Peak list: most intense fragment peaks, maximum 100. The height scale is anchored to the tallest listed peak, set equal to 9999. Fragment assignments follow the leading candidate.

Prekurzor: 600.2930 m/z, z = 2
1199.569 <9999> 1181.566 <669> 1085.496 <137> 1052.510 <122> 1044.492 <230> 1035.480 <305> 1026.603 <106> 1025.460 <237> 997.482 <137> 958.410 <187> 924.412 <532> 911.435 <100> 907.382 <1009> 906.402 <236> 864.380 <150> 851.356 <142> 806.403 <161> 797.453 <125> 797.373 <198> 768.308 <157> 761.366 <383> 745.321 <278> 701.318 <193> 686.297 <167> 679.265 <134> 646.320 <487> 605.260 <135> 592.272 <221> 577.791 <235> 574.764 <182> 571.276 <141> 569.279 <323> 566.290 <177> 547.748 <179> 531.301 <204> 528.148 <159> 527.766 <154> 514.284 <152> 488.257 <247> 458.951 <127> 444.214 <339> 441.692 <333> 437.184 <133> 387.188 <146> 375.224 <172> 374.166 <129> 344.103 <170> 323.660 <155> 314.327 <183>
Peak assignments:
m/z 531.301: y4
m/z 646.320: y5
m/z 761.366: y6
m/z 924.412: y7
m/z 1052.510: y8
m/z 1025.460: b8
m/z 906.402: y7-H2O
m/z 907.382: y7-NH3
m/z 1035.480: y8-NH3
m/z 851.356: b7-H2O
m/z 1199.569: parent
Peptide candidates:
1. FKYDDAERR 99%
Precursor mass error: -1.4 ppm; Intensity explained: 65%; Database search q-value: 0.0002; Organism: Homo sapiens; Neutral mass: 1198.571 Da

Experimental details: The sample material stems from Homo sapiens. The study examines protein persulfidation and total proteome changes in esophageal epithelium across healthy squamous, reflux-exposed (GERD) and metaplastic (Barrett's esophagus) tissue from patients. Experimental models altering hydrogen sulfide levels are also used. Conditions of this sample: material: esophageal biopsy. Enzyme: trypsin. Which instrument? timsTOF Pro 2.